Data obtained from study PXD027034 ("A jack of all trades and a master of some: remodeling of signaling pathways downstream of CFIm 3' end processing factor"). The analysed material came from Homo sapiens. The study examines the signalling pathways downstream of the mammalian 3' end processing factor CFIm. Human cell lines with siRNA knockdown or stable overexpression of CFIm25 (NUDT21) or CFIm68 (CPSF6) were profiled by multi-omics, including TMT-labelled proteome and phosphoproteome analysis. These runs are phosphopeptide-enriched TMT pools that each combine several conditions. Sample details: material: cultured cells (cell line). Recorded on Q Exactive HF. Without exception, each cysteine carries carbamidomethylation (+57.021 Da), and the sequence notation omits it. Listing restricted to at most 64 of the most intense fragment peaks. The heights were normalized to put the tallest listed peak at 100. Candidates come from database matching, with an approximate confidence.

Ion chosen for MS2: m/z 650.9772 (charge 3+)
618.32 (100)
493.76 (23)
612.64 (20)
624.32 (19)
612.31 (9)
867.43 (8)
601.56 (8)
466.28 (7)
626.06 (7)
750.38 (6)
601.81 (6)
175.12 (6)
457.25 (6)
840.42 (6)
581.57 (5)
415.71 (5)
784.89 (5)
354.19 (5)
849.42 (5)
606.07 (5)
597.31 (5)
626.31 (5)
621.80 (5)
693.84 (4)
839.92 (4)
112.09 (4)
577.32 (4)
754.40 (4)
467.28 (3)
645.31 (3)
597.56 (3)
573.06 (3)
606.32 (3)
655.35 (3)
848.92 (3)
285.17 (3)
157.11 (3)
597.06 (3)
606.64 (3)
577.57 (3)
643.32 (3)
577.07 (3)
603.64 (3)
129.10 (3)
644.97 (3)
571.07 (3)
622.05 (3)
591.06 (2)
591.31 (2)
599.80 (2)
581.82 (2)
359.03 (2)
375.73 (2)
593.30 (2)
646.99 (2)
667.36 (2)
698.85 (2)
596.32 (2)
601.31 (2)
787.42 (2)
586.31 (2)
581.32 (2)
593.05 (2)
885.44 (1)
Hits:
  RQS[+79.9663]LTSPDSQSARPANR | high
Modified residues: phosphorylation on S3
Chemical formula: C74H128N29O31P
Share of listed intensity explained: 57%
Cleavages seen: 8 of 16
Source protein: Probable E3 ubiquitin-protein ligase HERC1 (HERC1, Q15751)
Location: 2718-2734
Neutral mass: 1949.910 Da
Peaks accounted for: 175.12 (y1) | 457.25 (y4) | 493.76 (y9^2) | 599.80 (y11^2) | 643.32 (y12^2) | 693.84 (y13^2) | 750.38 (y14^2) | 285.17 (b2) | 157.11 (y1-H2O) | 596.32 (y5-NH3) | 667.36 (y6-NH3) | 754.40 (y7-NH3) | 784.89 (y15-H3PO4^2) | 848.92 (y16-H3PO4^2) | 354.19 (b3-H3PO4) | 467.28 (b4-H3PO4) | 655.35 (b6-H3PO4) | 867.43 (b8-H3PO4) | 698.85 (b13-H3PO4^2) | 839.92 (b16-H3PO4^2) | 618.32 (precursor-H3PO4^3) | 644.97 (precursor-H2O^3) | 645.31 (precursor-NH3^3) | 112.09 (imm R-NH3) | 840.42 (b16-H3PO4^2+i) | 849.42 (y16-H3PO4^2+i)